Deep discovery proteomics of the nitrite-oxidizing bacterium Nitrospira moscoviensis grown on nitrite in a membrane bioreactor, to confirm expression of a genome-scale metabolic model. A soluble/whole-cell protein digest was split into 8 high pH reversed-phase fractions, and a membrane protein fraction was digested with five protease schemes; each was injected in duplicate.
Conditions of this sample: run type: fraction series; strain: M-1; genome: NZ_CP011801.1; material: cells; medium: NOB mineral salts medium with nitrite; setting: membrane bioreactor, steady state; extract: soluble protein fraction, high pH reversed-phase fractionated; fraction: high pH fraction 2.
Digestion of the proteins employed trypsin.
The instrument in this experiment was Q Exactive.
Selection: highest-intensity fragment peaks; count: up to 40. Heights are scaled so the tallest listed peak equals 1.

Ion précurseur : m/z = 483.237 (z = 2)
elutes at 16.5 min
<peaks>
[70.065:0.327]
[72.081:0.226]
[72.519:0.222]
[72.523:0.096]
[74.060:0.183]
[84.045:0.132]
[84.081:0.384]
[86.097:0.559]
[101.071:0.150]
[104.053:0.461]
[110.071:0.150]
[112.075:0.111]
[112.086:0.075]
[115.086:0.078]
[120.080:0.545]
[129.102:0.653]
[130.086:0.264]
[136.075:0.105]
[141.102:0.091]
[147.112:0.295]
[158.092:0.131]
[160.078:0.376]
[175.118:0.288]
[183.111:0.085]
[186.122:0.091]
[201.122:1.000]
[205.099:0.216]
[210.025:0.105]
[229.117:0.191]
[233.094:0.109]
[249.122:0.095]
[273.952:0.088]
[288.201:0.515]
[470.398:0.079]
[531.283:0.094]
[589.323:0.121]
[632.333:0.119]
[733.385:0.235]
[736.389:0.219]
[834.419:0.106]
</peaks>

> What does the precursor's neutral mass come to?
Result 964.459 Da; calc: (m/z − 1.00728) × 2.

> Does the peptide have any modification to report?
No, none to report.

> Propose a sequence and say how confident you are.
MTTTQDLR (very high)

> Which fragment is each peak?
y1: 175.118
y2: 288.201
y4: 531.283
y5: 632.333
y6: 733.385
y7: 834.419
b2: 233.094
y1-NH3: 158.092
a2: 205.099
T immonium: 74.060
Q-NH3 immonium: 84.045
L/I immonium: 86.097
Q immonium: 101.071
M immonium: 104.053
R-NH3 immonium: 112.086

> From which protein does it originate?
Copper/silver efflux system, membrane component (cusA, A0A0K2GIB8), residues 952 to 959.